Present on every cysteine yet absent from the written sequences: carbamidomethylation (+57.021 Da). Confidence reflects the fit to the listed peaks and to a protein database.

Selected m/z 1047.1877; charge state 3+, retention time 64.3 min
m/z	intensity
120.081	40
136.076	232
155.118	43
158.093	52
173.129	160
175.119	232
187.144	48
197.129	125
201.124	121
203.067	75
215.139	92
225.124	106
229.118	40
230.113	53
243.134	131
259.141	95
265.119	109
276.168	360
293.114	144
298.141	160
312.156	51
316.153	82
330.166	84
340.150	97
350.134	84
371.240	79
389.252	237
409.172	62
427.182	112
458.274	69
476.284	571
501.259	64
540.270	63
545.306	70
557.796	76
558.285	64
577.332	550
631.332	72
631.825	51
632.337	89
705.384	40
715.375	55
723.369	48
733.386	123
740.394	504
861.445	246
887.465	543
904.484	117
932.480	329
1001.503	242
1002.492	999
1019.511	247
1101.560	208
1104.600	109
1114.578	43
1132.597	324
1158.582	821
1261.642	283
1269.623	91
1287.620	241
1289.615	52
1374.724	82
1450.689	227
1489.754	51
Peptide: RTLSSSTQASIEIDSLYEGVDFYTSITR, very strong, 99%
Formula: C136H215N35O50; Precursor error: +1.8 ppm; From protein: Heat shock-related 70 kDa protein 2 (HSPA2, P54652); Residues: 275-302; Protein's organism: Homo sapiens; Precursor neutral mass: 3138.541 Da; Order taken from the database: R1-L3, S15-L16
Marked peaks: 1002.492 y8, 1158.582 y10, 476.284 y4, 577.332 y5, 887.465 y7, 740.394 y6, 276.168 y2, 932.480 b9, 1132.597 b11, 1261.642 b12, 1019.511 b10, 861.445 b8, 1001.503 b10-18, 1287.620 y11, 389.252 y3, 175.119 y1, 136.076 Imm-Y, 1450.689 y12, 1101.560 y9, 298.141 int. IDS-18, 173.129 int. LS-28, 293.114 int. YE, 243.134 int. IE, 197.129 int. TL-18, 733.386 b7, 201.124 int. LS, 904.484 a9, 1104.600 a11, 265.119 int. YT, 225.124 int. IE-18, 259.141 y2-17, 215.139 int. TL, 1269.623 y11-18, 632.337 b6, 350.134 int. YEG, 330.166 int. SIE, 316.153 int. IDS, 1374.724 b13, 371.240 b3, 557.796 b11-18^2, 203.067 int. DS, 545.306 b5, 458.274 b4, 558.285 b11-17^2, 501.259 b10-18^2, 715.375 b7-18, 230.113 int. TQ, 1289.615 y23-17^2, 158.093 y1-17, 1489.754 b14, 312.156 int. SIE-18, 723.369 y6-17, 187.144 int. TL-28, 1114.578 b11-18, 229.118 int. ID, 120.081 Imm-F

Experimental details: Organism: Homo sapiens. The proteins were cleaved with trypsin. These are HCD spectra.